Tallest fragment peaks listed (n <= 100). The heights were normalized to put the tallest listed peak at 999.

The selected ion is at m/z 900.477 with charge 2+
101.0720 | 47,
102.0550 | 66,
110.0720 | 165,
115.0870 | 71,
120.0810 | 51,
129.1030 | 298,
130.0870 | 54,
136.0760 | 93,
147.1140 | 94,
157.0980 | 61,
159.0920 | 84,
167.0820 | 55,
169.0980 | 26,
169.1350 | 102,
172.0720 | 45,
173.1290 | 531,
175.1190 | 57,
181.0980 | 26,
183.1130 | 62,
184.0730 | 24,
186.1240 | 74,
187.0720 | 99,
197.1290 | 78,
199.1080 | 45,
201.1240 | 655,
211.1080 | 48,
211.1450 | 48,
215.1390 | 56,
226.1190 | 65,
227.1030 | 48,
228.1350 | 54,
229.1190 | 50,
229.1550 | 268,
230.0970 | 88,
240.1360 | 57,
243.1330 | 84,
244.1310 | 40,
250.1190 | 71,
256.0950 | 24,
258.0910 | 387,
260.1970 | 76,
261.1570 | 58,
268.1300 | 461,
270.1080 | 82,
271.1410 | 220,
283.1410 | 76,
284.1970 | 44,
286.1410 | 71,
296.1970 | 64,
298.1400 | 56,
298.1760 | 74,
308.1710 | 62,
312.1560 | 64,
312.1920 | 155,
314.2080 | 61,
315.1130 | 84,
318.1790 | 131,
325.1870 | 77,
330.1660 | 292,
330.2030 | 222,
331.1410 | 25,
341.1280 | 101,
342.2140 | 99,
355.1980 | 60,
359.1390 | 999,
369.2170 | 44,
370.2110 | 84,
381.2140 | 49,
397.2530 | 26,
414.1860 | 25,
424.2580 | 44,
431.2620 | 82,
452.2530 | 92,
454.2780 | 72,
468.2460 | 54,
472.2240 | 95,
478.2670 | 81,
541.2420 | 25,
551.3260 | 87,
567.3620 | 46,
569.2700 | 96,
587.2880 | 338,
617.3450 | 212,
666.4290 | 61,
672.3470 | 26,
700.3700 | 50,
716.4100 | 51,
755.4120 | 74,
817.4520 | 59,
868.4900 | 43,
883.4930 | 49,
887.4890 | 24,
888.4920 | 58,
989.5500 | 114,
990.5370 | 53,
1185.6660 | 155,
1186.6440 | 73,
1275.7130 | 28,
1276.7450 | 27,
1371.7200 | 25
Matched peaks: E immonium = 102.0550 | y(1)-H2O = 129.1030 | y(1)-NH3 = 130.0870 | y(1) = 147.1140 | W immonium = 159.0920 | a(2) = 173.1290 | b(2)-H2O = 183.1130 | b(2) = 201.1240 | y(2)-NH3 = 244.1310 | y(2) = 261.1570 | int EVG-H2O = 268.1300 | int EVG = 286.1410 | int PVT = 298.1760 | b(3)-H2O = 312.1560 | y(3) = 318.1790 | b(3) = 330.1660 | int PVTA = 369.2170 | y(4) = 431.2620 | b(5)-H2O = 468.2460 | y(5) = 617.3450 | y(6) = 716.4100 | y(7) = 817.4520 | y(8) = 888.4920 | y(9) = 989.5500 | y(11) = 1185.6660 | y(13) = 1371.7200
Leading candidate: SLEVGEPVTATVWIGNK [secure]
Modified residues: none
Theoretical neutral mass: 1798.9465 Da
Organism: Neurospora crassa
Neutral mass: 1798.939 Da

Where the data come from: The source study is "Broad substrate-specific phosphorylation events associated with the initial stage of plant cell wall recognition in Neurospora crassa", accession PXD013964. The sample analysed here came from Neurospora crassa. Sample details: strain: FGSC 2489; genotype: wild type; medium: Vogel's salts, pre-grown on 2% sucrose; treatment: cellobiose; dose: 0.5%; time: 2 minute. Digestion: trypsin. MS used: Q Exactive.